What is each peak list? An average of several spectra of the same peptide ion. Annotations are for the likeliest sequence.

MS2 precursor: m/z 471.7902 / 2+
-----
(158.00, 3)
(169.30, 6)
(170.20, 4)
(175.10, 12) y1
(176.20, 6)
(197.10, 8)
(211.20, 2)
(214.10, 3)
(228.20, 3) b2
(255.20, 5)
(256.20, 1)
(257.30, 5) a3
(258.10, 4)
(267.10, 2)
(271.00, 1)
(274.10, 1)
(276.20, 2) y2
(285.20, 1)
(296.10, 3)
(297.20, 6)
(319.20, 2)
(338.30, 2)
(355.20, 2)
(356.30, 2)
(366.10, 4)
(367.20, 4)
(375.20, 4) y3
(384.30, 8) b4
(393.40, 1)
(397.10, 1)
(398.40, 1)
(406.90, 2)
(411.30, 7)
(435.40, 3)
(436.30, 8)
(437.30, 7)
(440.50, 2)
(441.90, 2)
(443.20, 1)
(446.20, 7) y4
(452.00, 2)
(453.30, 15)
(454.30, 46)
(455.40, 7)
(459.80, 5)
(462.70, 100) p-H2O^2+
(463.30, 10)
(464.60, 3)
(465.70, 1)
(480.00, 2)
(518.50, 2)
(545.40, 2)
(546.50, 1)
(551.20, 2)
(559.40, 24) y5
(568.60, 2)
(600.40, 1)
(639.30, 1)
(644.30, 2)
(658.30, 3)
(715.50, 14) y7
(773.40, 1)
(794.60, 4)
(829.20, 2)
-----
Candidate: INGVLAVTR
Est. probability: 0.99
Runners-up: none found
Monoisotopic mass: 941.5658 Da; Matched intensity: 45%; From protein: Protein phosphatase 2C homolog 1 (ptc1, P40371); Protein positions: 232-240; Order taken from the database: I1-N2, G3-V4

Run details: The sample originates from Schizosaccharomyces pombe. Fragmentation | CID. Fragment tolerance: 0.5 m/z.